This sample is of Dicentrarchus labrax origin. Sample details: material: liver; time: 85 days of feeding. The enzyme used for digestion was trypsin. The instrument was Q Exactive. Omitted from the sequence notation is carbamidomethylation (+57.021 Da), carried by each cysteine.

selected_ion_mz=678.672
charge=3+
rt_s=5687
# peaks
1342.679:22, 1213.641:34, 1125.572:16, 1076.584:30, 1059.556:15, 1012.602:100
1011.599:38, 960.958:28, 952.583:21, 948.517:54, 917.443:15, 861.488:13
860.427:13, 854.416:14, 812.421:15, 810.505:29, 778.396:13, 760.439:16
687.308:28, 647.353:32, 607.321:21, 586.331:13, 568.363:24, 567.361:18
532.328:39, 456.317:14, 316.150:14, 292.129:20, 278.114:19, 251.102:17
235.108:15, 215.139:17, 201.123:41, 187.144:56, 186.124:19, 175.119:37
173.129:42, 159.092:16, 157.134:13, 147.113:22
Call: LSDYNVEHQSTIDMLLR
Match confidence: 99%
Calculated mass: 2032.9888 Da
Bond coverage: 13 of 16
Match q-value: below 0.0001
Taxon: Dicentrarchus labrax
Observed mass: 2032.994 Da
Ion assignments: 175.119 is y1 | 532.328 is y4 | 647.353 is y5 | 760.439 is y6 | 861.488 is y7 | 948.517 is y8 | 1076.584 is y9 | 1213.641 is y10 | 607.321 is y10^2+ | 1342.679 is y11 | 778.396 is y13^2+ | 917.443 is y15^2+ | 960.958 is y16^2+ | 201.123 is b2 | 316.150 is b3 | 1059.556 is y9-NH3 | 173.129 is a2 | 187.144 is TI-CO internal | 215.139 is TI internal | 278.114 is YN internal